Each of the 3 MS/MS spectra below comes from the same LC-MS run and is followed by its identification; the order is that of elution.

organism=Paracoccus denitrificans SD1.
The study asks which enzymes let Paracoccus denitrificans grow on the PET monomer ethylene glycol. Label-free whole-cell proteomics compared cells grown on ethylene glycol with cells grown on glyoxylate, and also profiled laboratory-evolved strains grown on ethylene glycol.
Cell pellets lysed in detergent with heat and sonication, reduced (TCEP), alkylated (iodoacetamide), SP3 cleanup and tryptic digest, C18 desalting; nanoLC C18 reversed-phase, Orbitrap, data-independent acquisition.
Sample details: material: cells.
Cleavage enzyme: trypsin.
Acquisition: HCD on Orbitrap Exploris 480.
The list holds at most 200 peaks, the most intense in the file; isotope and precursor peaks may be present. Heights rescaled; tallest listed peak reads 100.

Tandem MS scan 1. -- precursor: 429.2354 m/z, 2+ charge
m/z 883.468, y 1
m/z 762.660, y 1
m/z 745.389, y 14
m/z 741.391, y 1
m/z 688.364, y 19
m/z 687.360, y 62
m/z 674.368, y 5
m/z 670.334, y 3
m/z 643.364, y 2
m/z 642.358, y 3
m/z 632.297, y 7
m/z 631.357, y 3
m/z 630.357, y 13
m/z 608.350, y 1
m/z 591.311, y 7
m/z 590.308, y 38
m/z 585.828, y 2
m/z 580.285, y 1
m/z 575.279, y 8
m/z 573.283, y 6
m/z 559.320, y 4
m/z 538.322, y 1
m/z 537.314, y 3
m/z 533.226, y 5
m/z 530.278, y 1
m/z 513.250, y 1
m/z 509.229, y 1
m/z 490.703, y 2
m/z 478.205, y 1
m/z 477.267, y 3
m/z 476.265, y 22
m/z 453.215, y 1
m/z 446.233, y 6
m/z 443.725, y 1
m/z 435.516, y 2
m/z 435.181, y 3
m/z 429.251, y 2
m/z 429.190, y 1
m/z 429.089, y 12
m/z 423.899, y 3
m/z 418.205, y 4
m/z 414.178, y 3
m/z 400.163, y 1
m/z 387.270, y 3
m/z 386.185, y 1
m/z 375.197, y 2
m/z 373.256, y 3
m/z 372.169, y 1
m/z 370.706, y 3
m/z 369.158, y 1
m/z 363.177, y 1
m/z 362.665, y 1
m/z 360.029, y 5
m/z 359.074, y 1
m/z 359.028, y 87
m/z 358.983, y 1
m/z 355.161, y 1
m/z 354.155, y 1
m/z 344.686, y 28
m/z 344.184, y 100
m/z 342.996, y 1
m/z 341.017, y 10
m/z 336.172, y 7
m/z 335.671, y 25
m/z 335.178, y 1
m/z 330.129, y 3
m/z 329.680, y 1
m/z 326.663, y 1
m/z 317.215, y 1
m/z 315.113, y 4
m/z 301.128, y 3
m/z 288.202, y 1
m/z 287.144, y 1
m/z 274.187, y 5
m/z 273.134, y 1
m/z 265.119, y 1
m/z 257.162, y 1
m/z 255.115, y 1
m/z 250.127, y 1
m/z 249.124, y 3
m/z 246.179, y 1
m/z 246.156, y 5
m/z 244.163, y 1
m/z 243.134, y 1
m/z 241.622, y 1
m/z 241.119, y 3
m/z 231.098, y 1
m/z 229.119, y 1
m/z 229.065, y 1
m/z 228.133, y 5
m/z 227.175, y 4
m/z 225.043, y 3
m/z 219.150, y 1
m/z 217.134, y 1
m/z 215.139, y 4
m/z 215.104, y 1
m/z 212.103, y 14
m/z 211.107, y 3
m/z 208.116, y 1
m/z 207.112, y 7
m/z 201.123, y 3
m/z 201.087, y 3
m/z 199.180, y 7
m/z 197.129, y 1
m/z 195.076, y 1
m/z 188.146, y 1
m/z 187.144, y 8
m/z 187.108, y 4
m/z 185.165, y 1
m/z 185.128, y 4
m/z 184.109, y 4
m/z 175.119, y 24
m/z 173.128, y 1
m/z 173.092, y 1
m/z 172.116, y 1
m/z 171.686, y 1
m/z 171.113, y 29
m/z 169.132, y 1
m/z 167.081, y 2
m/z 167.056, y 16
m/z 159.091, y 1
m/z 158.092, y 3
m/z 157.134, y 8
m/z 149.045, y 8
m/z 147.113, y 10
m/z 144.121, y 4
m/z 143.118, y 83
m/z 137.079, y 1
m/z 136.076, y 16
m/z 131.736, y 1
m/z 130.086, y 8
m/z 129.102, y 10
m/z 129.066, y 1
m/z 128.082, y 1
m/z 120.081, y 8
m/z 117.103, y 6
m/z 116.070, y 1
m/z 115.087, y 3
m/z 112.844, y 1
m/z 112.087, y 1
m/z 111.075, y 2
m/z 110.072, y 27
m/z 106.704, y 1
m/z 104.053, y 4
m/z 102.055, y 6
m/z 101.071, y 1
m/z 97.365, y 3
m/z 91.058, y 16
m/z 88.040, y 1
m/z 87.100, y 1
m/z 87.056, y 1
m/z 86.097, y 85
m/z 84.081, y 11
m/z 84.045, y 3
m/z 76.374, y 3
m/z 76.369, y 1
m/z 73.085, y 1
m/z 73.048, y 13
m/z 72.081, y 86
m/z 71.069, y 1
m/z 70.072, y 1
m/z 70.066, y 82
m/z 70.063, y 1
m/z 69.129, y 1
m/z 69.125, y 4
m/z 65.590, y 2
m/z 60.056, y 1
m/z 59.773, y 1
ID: AVPNCVVR
ID confidence: fairly high
Assigned peaks:
immonium P	70.07
immonium P M+1	71.07
immonium V	72.08
immonium V M+1	73.09
immonium N	87.06
immonium R-NH3	112.09
a2	143.12
a2 M+1	144.12
y1-NH3	158.09
int VP-CO	169.13
b2	171.11
b2 M+1	172.12
y1	175.12
int PN-CO	184.11
int VP	197.13
int PN	212.10
y2-NH3	257.16
y2	274.19
y5-NH3^2+	287.14
int PNC	315.11
y6-NH3^2+	335.67
y6-NH3^2+ M+1	336.17
y6^2+	344.18
y6^2+ M+1	344.69
y3	373.26
int VPNC	414.18
y4	476.27
y4 M+1	477.27
int PNCVV	513.25
y5-NH3	573.28
y5	590.31
y5 M+1	591.31
y6-NH3	670.33
y6	687.36
y6 M+1	688.36

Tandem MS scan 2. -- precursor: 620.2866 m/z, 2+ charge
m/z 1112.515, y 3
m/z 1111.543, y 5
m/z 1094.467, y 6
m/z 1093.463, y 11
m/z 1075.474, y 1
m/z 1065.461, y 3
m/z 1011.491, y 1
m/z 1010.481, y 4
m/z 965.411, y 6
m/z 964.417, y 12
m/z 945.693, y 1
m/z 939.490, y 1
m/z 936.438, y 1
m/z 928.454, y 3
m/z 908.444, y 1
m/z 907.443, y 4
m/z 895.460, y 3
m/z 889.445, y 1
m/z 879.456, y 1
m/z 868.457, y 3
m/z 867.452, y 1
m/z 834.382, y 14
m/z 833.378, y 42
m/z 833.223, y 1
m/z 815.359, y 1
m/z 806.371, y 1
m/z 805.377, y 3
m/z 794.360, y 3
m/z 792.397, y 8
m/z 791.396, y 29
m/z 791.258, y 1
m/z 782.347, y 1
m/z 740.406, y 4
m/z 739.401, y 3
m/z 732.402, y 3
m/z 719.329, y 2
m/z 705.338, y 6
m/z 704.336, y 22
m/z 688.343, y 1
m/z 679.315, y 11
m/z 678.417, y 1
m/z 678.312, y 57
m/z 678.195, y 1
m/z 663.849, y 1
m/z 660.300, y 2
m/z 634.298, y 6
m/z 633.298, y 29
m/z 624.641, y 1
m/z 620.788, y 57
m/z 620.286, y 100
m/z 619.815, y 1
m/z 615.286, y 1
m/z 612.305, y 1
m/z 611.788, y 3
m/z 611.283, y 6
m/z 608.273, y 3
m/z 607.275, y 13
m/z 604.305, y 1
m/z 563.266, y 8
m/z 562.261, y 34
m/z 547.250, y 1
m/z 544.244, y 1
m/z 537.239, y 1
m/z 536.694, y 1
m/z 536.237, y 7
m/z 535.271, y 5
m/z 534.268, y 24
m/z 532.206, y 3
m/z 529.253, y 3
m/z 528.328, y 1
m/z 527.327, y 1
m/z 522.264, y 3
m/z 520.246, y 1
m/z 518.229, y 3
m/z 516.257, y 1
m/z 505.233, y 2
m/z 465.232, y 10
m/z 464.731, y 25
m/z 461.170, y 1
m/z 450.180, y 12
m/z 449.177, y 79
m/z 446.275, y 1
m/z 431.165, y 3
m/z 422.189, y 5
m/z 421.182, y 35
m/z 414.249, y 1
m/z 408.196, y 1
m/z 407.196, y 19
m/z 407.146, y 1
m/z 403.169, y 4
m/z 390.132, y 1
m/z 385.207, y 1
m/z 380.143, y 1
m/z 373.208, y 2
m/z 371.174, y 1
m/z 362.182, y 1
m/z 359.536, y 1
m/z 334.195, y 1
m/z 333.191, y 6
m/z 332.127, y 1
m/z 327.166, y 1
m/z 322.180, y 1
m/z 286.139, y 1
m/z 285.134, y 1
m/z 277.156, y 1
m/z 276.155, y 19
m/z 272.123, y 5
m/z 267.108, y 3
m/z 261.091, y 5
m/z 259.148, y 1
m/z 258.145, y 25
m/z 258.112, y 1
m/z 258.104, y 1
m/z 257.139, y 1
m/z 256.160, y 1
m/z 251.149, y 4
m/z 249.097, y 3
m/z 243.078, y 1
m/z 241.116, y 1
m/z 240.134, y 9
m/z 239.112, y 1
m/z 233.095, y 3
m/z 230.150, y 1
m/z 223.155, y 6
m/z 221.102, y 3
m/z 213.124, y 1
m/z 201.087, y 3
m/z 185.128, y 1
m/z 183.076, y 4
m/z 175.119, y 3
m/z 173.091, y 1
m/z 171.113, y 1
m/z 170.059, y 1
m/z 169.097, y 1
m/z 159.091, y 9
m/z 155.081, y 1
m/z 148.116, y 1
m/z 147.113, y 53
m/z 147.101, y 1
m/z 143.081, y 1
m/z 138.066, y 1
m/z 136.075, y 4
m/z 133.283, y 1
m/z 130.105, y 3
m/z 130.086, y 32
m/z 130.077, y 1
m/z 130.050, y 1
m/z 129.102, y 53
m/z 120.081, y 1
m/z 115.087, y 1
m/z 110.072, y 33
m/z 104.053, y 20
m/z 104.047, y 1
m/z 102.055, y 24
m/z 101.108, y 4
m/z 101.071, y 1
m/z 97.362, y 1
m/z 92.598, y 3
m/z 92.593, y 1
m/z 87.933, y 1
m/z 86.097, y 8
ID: (pyro)-QAEHIAAEMEK
ID confidence: high
PTMs: cyclisation to pyroglutamate on the N-terminus
Theoretical neutral mass: 1238.5601 Da
Intensity explained: 88%
Assigned peaks:
immonium L/I	86.10
immonium Q	101.07
immonium K	101.11
immonium E	102.06
immonium M	104.05
immonium H	110.07
int AA-CO	115.09
y1-H2O	129.10
y1-NH3	130.09
int AA	143.08
y1	147.11
y1 M+1	148.12
a2	155.08
int AE-CO	173.09
b2	183.08
int IA	185.13
int AE	201.09
int HI-CO	223.16
int EM-CO	233.10
int EH-CO	239.11
int EM-H2O	243.08
int EH-H2O	249.10
int HI	251.15
y2-H2O	258.15
y2-H2O M+1	259.15
int EM	261.09
int EH	267.11
int AAE	272.12
y2	276.16
y2 M+1	277.16
int AEM	332.13
int IAAE	385.21
int EME	390.13
y3	407.20
y3 M+1	408.20
a4	421.18
a4 M+1	422.19
b4-H2O	431.17
b4	449.18
b4 M+1	450.18
int AEME	461.17
y8^2+	464.73
y8^2+ M+1	465.23
y4-H2O	518.23
y9-H2O^2+	520.25
y9^2+	529.25
a5	534.27
a5 M+1	535.27
y4	536.24
y4 M+1	537.24
b5	562.26
b5 M+1	563.27
y5	607.28
y5 M+1	608.27
parent-H2O^2+	611.28
parent-H2O^2+ M+1	611.79
b6-H2O	615.29
parent^2+	620.29
parent^2+ M+1	620.79
b6	633.30
b6 M+1	634.30
y6-H2O	660.30
y6	678.31
y6 M+1	679.32
b7	704.34
b7 M+1	705.34
y7	791.40
y7 M+1	792.40
a8	805.38
b8	833.38
b8 M+1	834.38
y8	928.45
b9	964.42
b9 M+1	965.41
a10	1065.46
b10	1093.46
b10 M+1	1094.47

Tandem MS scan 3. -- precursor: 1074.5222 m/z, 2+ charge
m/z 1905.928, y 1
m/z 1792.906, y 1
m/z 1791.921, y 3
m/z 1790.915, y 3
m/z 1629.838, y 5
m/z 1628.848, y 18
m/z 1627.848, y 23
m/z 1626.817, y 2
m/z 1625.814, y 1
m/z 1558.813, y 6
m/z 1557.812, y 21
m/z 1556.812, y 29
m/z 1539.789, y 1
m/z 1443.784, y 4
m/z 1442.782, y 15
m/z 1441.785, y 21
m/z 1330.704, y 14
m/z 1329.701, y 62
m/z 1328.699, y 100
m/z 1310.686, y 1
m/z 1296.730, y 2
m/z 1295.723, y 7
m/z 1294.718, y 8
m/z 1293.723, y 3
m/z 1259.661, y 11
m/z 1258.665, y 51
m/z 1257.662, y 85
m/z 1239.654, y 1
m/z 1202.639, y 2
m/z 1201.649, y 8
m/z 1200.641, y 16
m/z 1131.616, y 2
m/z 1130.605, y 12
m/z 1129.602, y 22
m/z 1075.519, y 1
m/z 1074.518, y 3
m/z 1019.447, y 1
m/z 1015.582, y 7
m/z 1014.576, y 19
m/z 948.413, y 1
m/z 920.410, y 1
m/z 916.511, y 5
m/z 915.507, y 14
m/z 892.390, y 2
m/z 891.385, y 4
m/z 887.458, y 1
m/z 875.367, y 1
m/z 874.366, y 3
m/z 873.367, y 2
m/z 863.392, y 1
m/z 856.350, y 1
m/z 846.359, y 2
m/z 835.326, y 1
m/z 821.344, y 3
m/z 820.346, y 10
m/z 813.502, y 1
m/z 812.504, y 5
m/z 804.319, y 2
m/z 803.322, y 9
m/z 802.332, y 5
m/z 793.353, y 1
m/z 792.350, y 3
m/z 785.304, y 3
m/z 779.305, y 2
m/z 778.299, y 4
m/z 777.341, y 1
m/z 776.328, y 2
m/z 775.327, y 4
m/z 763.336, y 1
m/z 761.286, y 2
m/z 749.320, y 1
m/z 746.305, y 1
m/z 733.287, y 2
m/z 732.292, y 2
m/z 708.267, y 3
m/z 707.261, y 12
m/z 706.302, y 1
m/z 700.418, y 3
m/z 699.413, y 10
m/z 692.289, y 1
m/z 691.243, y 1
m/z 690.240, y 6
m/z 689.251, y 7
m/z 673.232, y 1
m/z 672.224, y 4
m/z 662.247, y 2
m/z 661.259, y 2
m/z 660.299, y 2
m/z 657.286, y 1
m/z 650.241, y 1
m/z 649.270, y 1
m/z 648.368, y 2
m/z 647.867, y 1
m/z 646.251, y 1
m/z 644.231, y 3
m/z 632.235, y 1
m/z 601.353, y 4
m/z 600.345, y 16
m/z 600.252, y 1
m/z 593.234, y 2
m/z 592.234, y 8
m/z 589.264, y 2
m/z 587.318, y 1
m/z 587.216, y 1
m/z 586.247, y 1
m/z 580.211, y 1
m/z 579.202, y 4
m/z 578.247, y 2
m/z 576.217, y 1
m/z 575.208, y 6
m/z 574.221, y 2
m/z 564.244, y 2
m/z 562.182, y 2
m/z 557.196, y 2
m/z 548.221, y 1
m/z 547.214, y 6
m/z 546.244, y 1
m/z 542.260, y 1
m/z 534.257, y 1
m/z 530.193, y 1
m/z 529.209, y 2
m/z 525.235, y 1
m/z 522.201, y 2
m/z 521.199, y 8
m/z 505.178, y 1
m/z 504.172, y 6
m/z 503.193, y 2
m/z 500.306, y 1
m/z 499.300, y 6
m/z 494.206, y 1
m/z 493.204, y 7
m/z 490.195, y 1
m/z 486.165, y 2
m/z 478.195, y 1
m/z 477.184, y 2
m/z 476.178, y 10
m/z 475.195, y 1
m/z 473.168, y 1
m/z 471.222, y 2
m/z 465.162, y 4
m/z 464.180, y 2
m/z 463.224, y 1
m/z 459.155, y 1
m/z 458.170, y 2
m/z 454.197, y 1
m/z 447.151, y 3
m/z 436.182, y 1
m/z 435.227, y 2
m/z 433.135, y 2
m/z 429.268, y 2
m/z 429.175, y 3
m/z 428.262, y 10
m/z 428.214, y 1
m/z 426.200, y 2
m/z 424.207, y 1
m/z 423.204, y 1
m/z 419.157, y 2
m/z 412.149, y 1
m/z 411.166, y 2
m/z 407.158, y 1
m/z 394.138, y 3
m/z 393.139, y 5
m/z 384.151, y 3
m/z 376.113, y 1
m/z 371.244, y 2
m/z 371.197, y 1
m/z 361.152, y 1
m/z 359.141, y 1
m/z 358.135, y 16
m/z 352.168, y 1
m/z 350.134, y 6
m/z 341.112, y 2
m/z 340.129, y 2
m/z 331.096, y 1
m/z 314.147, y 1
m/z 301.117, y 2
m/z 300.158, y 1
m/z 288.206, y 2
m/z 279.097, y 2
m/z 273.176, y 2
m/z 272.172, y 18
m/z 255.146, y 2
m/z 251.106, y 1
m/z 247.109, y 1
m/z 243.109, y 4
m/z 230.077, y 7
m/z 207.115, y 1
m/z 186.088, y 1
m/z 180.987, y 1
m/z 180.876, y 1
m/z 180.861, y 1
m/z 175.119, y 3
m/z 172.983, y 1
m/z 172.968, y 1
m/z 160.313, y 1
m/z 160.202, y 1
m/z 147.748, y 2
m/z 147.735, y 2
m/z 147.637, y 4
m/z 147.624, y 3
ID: GANDYADIAGADVCIVTAGVPR
ID confidence: fairly high
Assigned peaks:
y1	175.12
int AN	186.09
int ND	230.08
b3	243.11
y2-NH3	255.15
y2	272.17
y2 M+1	273.18
int DY	279.10
int ADI	300.16
int AND	301.12
b4-H2O	340.13
b4-NH3	341.11
int DYA	350.13
b4	358.14
b4 M+1	359.14
y3	371.24
int NDY	393.14
y4	428.26
y4 M+1	429.27
int ANDY	464.18
int DYAD	465.16
a5	493.20
a5 M+1	494.21
y5	499.30
y5 M+1	500.31
b5-H2O	503.19
b5-NH3	504.17
b5-NH3 M+1	505.18
b5	521.20
b5 M+1	522.20
a6	564.24
b6-H2O	574.22
b6-NH3	575.21
b6-NH3 M+1	576.22
b6	592.23
b6 M+1	593.23
y6	600.35
y6 M+1	601.35
b7-H2O	689.25
b7-NH3	690.24
b7-NH3 M+1	691.24
y7	699.41
y7 M+1	700.42
b7	707.26
b7 M+1	708.27
a8	792.35
a8 M+1	793.35
b8-H2O	802.33
b8-NH3	803.32
b8-NH3 M+1	804.32
y8	812.50
y8 M+1	813.50
b8	820.35
b8 M+1	821.34
a9	863.39
b9-H2O	873.37
b9-NH3	874.37
b9-NH3 M+1	875.37
b9	891.39
b9 M+1	892.39
y9	915.51
y9 M+1	916.51
a10	920.41
b10	948.41
y10	1014.58
y10 M+1	1015.58
b11	1019.45
parent^2+	1074.52
y11	1129.60
y11 M+1	1130.61
y11 M+2	1131.62
y12	1200.64
y12 M+1	1201.65
y13-H2O	1239.65
y13	1257.66
y13 M+1	1258.67
y13 M+2	1259.66
y14-H2O	1310.69
y14	1328.70
y14 M+1	1329.70
y14 M+2	1330.70
y15	1441.79
y15 M+1	1442.78
y15 M+2	1443.78
y16-NH3	1539.79
y16	1556.81
y16 M+1	1557.81
y16 M+2	1558.81
y17	1627.85
y17 M+1	1628.85
y17 M+2	1629.84
y18	1790.92
y18 M+1	1791.92
y19	1905.93